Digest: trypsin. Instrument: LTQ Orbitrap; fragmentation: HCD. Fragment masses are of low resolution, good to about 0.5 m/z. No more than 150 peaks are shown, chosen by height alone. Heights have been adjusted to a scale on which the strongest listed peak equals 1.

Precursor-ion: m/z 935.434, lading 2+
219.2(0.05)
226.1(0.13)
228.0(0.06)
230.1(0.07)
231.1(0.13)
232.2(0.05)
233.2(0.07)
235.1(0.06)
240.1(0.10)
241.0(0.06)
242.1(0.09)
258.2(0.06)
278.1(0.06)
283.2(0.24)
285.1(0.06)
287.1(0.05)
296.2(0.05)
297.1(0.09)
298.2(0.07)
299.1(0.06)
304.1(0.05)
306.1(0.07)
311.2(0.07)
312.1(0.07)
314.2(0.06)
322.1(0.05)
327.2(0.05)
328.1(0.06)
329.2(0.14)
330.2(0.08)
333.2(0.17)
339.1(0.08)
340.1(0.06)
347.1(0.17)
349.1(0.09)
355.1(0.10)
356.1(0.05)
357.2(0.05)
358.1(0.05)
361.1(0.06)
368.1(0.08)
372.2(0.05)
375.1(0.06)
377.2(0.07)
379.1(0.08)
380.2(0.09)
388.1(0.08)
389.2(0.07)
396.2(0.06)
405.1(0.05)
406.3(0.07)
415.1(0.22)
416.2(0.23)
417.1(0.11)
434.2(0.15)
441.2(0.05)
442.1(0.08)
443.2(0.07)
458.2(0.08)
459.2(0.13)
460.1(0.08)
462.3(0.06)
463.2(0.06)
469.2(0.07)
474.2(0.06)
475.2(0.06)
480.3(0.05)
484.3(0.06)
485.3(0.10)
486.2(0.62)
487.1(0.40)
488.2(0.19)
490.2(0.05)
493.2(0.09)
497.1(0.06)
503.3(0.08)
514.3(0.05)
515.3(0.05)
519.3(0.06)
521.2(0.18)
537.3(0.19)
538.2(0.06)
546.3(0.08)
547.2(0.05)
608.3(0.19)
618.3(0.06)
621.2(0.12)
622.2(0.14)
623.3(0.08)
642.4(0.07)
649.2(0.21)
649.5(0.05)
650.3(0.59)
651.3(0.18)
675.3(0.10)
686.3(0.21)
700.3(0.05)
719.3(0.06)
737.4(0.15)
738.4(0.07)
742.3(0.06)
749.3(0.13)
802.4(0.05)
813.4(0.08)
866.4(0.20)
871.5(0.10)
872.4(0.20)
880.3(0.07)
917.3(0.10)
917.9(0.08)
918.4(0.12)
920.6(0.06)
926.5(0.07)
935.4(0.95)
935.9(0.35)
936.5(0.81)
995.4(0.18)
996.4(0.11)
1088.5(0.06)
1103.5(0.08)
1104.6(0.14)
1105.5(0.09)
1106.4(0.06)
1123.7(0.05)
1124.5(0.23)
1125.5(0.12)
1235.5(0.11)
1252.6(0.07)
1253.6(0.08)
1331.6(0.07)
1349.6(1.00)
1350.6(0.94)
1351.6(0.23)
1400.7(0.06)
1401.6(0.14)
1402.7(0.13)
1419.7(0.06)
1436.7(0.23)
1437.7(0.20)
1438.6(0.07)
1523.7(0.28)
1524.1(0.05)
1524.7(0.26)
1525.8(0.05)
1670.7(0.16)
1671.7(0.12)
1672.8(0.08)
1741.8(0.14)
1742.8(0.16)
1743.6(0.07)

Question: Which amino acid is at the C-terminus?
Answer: R, arginine.

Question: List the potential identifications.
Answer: KAFSSPQEEEEAGFTGR [high, 99%]

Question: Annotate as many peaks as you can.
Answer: b3-H2O = 329.2; y3 = 333.2; b3 = 347.1; a4 = 406.3; b4-H2O = 416.2; b4 = 434.2; y4-H2O = 462.3; y4-NH3 = 463.2; y4 = 480.3; a5 = 493.2; b5-H2O = 503.3; y5-H2O = 519.3; b5 = 521.2; y5 = 537.3; y5 M+1 = 538.2; y6 = 608.3; b6 = 618.3; y12++ = 675.3; y7 = 737.4; y7 M+1 = 738.4; y8 = 866.4; y16++ = 871.5; precursor-H2O++ = 926.5; y9 = 995.4; y9 M+1 = 996.4; y10 = 1124.5; y10 M+1 = 1125.5; y11 = 1252.6; y12-H2O = 1331.6; y12 = 1349.6; y12 M+1 = 1350.6; y13-NH3 = 1419.7; y13 = 1436.7; y13 M+1 = 1437.7; y14 = 1523.7; y15 = 1670.7; y15 M+1 = 1671.7; y16 = 1741.8; y16 M+1 = 1742.8

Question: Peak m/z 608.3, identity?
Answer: The signal at m/z 608.3 is annotated y6: the last 6 residues (AGFTGR), charge 1+.

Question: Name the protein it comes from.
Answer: Elongin-A (ELOA, Q14241), residues 512 to 528.

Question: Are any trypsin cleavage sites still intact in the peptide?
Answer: The peptide has 1, after K1.

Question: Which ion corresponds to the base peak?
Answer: m/z 1349.6: y12, the last 12 residues (PQEEEEAGFTGR), charge 1+.